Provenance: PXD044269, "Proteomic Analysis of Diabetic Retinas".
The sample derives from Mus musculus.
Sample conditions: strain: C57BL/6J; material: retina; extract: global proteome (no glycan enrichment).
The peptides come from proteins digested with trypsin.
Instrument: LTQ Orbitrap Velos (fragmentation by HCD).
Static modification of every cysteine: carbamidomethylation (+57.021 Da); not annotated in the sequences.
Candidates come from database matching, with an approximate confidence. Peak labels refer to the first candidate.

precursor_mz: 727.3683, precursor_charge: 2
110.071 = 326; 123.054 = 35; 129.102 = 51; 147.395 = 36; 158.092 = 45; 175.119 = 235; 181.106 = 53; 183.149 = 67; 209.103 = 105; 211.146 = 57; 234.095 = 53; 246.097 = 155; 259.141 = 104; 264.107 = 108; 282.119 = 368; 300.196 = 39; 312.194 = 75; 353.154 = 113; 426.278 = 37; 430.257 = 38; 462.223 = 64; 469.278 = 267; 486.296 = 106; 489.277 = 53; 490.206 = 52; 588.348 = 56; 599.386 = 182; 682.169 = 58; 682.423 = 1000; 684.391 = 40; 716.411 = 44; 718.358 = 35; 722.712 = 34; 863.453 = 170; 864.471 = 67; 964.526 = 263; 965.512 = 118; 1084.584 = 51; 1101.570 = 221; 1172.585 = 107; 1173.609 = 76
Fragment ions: 110.071: imm H; 158.092: y1-NH3; 175.119: y1; 264.107: b3-H2O; 282.119: b3; 353.154: b4; 462.223: a5; 489.277: y4; 490.206: b5; 588.348: y5; 716.411: y6; 718.358: prec-H2O++; 964.526: y8; 1101.570: y9
Suggested sequence: GSHAHTFQVQSVR, confident, 99%
Mods: none; Calculated mass: 1452.7222 Da; Error: -0.1 ppm; Intensity explained: 38%; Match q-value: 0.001; Protein match: Beta-crystallin A4 (Cryba4, Q9JJV0); Protein positions: 180-192; Taxon: Mus musculus; Peptide ends: one end was not made by the enzyme; Order not shown by the fragments: G1-H3, T6-F7, Q10-V12